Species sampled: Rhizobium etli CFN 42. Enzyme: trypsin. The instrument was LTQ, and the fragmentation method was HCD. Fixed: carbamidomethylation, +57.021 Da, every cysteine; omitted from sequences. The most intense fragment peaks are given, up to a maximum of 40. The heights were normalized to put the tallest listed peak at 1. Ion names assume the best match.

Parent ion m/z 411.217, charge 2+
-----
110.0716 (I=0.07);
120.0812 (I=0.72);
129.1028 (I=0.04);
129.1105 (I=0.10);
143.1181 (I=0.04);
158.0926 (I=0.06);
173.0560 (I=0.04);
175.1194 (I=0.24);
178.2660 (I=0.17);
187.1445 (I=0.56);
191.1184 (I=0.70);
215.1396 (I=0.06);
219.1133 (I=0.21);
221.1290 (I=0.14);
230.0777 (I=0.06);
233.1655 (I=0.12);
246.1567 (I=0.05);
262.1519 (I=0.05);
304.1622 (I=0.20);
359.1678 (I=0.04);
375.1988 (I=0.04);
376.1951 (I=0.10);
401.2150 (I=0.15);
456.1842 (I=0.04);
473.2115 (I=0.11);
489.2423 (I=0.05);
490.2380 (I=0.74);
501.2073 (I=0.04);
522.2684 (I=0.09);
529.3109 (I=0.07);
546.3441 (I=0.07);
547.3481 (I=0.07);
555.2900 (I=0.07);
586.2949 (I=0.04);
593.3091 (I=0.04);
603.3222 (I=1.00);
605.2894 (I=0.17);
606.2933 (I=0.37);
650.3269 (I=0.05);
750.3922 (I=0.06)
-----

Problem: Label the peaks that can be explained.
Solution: 120.08 = immonium F, 158.09 = y1-NH3, 175.12 = y1, 191.12 = a2, 219.11 = b2, 262.15 = y2, 359.17 = y3-NH3, 376.20 = y3, 473.21 = y4-NH3, 490.24 = y4, 586.29 = y5-NH3, 603.32 = y5, 750.39 = y6

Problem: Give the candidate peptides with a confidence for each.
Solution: AFINNSR - 99%

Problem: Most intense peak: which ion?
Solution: m/z 603.3222 corresponds to y5, i.e. the last 5 residues (INNSR), charge 1+.

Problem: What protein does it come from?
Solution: Magnesium transporter MgtE (mgtE, Q2KAL9), residues 16 to 22.